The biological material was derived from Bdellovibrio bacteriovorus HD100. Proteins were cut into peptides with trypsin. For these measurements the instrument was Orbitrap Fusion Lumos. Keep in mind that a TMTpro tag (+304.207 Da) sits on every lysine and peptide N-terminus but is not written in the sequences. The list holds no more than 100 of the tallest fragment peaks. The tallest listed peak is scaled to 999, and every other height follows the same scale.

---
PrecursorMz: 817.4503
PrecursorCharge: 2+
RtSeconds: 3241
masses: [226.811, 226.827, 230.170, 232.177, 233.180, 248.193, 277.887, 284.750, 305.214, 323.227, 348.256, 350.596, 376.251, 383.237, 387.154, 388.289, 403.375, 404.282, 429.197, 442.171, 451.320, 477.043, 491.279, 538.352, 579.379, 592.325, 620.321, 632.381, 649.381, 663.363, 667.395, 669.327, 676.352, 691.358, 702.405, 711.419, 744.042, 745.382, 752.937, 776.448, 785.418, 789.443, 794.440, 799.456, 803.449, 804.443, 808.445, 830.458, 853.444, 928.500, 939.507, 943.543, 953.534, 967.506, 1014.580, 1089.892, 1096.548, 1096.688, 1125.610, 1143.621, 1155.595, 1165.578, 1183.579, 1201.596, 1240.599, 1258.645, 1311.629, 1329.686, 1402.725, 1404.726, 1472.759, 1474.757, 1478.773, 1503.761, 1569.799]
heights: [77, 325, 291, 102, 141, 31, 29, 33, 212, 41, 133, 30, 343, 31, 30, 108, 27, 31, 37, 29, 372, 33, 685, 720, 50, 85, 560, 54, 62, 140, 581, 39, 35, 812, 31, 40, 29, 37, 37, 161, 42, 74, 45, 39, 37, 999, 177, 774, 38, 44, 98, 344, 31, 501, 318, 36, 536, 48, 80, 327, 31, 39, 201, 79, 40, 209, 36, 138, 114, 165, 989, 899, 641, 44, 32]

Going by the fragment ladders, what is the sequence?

Neutral precursor mass: 1632.886 Da, from m/z 817.4503 at charge 2+.

Series: y; read from: C-terminus; start: water plus a proton (19.018):
y1 451.320: +432.302 = K(+304.21)
y2 538.352: +87.032 = S
y3 667.395: +129.043 = E
y4 830.458: +163.063 = Y
y5 943.543: +113.085 = L/I
y6 1014.580: +71.037 = A
y7 1143.621: +129.041 = E
y8 1258.645: +115.024 = D
What is left from the last y ion to MH+: 375.25 = A with the terminal +304.21

Reading the b ions from the N-terminus, with a proton (1.007) as the start:
b1 376.251: +375.244 = A with the terminal +304.21
b2 491.279: +115.028 = D
b3 620.321: +129.042 = E
b4 691.358: +71.037 = A
b5 804.443: +113.085 = L/I
b6 967.506: +163.063 = Y
b7 1096.548: +129.042 = E
b8 1183.579: +87.031 = S
Last b ion to MH+ minus water: 432.30 = K(+304.21)

The matching peptide is ADEALYESK; 1632.886 Da is its calculated mass. The mass differences alone cannot distinguish L from I.

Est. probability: 0.99
Interpreted peaks: 305.214 (cleaved tag), 348.256 (a1), 376.251 (b1), 429.197 (int DEAL), 451.320 (y1), 491.279 (b2), 538.352 (y2), 592.325 (a3), 620.321 (b3), 649.381 (y3-H2O), 663.363 (a4), 667.395 (y3), 691.358 (b4), 776.448 (a5), 804.443 (b5), 808.445 (precursor-H2O²⁺), 830.458 (y4), 939.507 (a6), 943.543 (y5), 967.506 (b6), 1014.580 (y6), 1096.548 (b7), 1125.610 (y7-H2O), 1143.621 (y7), 1165.578 (b8-H2O), 1183.579 (b8), 1258.645 (y8)